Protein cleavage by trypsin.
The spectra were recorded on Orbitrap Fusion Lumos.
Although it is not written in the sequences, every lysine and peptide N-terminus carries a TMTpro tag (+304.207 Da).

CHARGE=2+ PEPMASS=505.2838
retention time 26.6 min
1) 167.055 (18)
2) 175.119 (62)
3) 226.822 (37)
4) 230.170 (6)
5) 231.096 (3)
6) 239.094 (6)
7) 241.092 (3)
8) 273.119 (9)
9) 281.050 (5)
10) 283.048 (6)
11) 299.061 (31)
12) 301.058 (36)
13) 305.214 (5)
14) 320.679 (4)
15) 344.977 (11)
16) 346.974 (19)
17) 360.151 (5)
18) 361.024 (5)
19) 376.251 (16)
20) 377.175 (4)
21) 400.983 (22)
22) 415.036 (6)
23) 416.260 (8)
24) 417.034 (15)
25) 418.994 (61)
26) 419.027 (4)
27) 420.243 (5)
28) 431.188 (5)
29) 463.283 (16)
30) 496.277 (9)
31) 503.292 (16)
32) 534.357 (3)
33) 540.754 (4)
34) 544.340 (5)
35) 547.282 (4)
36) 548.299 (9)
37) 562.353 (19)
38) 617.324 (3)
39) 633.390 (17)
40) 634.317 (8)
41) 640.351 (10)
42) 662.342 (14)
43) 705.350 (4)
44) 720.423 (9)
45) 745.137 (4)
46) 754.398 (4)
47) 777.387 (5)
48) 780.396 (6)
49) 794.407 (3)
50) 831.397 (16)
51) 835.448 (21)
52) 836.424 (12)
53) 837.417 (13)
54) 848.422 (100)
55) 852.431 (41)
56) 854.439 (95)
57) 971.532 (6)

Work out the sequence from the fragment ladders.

The precursor, m/z 505.2838 with charge state 2+, has neutral mass 1008.553 Da.

The y series goes from the C-terminus, and its starting value is water plus a proton (19.018):
y1 175.119: +156.101 = R
y3 377.175: +202.056 = maybe D + S; order not shown
y5 547.282: +170.107 = maybe A + V, or G + L/I; order not shown
y6 634.317: +87.035 = S
Delta (MH+ - last y): 375.24 = A with the terminal +304.21

In the b series, reading runs from the N-terminus and begins at a proton (1.007):
b1 376.251: +375.244 = A with the terminal +304.21
b2 463.283: +87.032 = S
b3 562.353: +99.070 = V
b4 633.390: +71.037 = A
b5 720.423: +87.033 = S
b6 835.448: +115.025 = D
From the final b ion to the full peptide (MH+, water subtracted): 156.10 = R

We match the spectrum to ASVASDR, calculated mass 1008.552 Da.

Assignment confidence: almost certain
Marked peaks: {"175.119": "y1", "835.448": "b6", "562.353": "b3", "633.390": "b4", "376.251": "b1", "463.283": "b2", "273.119": "y2-NH3", "496.277": "p-H2O++", "720.423": "b5", "634.317": "y6", "360.151": "y3-NH3", "431.188": "y4-NH3", "544.340": "b3-H2O", "305.214": "tag ion", "377.175": "y3", "547.282": "y5", "534.357": "a3"}
Apparently also in the isolation window: DAGNPNHSAIGR (3+), giving y4 416.260, y5 503.292, b3 548.299, y6 640.351, b4 662.342, y7 754.398